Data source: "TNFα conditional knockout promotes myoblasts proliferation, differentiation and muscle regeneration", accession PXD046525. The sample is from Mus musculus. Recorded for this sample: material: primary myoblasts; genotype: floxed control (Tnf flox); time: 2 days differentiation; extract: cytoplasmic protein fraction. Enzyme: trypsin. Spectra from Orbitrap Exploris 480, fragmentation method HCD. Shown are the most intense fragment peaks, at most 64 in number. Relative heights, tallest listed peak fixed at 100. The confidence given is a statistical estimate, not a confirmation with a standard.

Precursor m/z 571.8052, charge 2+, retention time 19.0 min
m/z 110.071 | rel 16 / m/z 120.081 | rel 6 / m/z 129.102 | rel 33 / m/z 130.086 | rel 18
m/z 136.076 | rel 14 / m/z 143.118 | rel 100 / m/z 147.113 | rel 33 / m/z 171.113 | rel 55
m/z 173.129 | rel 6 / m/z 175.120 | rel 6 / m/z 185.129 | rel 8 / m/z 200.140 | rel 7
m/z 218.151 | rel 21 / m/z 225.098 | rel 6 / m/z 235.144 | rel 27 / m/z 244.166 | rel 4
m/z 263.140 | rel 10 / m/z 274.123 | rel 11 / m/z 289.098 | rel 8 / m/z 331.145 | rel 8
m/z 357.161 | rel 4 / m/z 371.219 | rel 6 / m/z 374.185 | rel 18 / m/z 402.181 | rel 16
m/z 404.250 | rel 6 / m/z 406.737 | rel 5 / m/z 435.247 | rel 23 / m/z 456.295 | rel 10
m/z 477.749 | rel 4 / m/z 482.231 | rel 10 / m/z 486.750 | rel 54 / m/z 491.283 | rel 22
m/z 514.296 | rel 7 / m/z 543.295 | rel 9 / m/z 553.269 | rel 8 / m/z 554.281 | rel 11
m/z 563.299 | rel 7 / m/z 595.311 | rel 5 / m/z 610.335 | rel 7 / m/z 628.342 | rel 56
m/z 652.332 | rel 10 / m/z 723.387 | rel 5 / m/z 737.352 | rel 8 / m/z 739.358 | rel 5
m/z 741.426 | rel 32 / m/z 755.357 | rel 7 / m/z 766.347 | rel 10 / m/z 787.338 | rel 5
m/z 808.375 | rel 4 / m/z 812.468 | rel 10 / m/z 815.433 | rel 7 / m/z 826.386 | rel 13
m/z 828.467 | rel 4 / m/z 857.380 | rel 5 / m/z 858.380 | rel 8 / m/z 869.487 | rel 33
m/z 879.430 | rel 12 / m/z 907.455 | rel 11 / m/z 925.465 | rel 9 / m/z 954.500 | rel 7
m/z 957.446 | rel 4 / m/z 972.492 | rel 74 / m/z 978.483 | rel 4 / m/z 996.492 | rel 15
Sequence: GLCGAIHSSVAK, firm, 99%
Matched intensity: 78% | Cleavages seen: 11 of 11 | Protein: ATP synthase F(1) complex subunit gamma, mitochondrial (Atp5f1c, Q91VR2) | Protein positions: 101-112 | Neutral mass: 1141.596 Da | Stretches of unproven order: none
Labelled peaks:
* 110.071 = imm(H)
* 129.102 = y(1)-H2O
* 130.086 = y(1)-NH3
* 143.118 = a(2)
* 147.113 = y(1)
* 171.113 = b(2)
* 185.129 = AI internal
* 200.140 = y(2)-H2O
* 218.151 = y(2)
* 225.098 = HS internal
* 274.123 = b(3)
* 331.145 = b(4)
* 371.219 = y(7)++
* 374.185 = a(5)
* 402.181 = b(5)
* 404.250 = y(4)
* 406.737 = y(8)++
* 435.247 = y(9)++
* 477.749 = y(10)-H2O++
* 486.750 = y(10)++
* 491.283 = y(5)
* 543.295 = y(11)++
* 563.299 = parent-NH3++
* 610.335 = y(6)-H2O
* 628.342 = y(6)
* 652.332 = b(7)
* 739.358 = b(8)
* 741.426 = y(7)
* 808.375 = b(9)-H2O
* 812.468 = y(8)
* 826.386 = b(9)
* 869.487 = y(9)
* 907.455 = b(10)-H2O
* 925.465 = b(10)
* 972.492 = y(10)
* 978.483 = b(11)-H2O
* 996.492 = b(11)